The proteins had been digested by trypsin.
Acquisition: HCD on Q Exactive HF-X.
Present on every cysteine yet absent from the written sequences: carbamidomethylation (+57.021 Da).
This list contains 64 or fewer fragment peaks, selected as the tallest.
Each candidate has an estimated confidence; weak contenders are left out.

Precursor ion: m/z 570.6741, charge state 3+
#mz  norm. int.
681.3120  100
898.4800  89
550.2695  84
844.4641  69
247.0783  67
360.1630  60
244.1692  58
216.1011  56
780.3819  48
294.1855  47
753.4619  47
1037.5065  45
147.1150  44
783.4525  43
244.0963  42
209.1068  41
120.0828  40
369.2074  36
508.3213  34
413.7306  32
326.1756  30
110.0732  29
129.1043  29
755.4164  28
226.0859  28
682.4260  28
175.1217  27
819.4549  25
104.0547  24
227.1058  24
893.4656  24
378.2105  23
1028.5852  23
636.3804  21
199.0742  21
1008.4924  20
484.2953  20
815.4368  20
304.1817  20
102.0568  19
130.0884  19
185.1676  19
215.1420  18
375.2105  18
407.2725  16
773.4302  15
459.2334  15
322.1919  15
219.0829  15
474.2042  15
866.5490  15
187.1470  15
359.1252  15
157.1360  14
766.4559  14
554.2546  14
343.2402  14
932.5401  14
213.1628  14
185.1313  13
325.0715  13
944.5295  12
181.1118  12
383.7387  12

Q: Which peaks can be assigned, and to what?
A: imm(E) (102.0568), b2-NH3(2+) (120.0828), y1-H2O (129.1043), y1-NH3 (130.0884), y1 (147.1150), y2 (244.1692), int. PEV (326.1756), y3 (343.2402), b7-H2O(2+) (378.2105), b8-H2O(2+) (413.7306), b4 (484.2953), y6 (682.4260), y7 (753.4619), b7-H2O (755.4164), b7 (773.4302), b8 (844.4641), y8 (866.5490), b10 (1028.5852)

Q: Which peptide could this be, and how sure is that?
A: RVLN(+0.98)STTALALPEVPK
Confidence in the match: fairly confident

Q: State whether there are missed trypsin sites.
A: Yes; the enzyme missed 1, after R1.

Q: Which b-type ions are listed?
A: b4, b7, b8 and b10.

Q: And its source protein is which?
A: Dihydrolipoyl dehydrogenase (lpdA, A0A1D2LH46, Brochothrix thermosphacta), residues 162 to 177.

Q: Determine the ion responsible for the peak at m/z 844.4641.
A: The peak at m/z 844.4641 is the ion b8, which here means the first 8 residues (RVLNSTTA), charge 1+.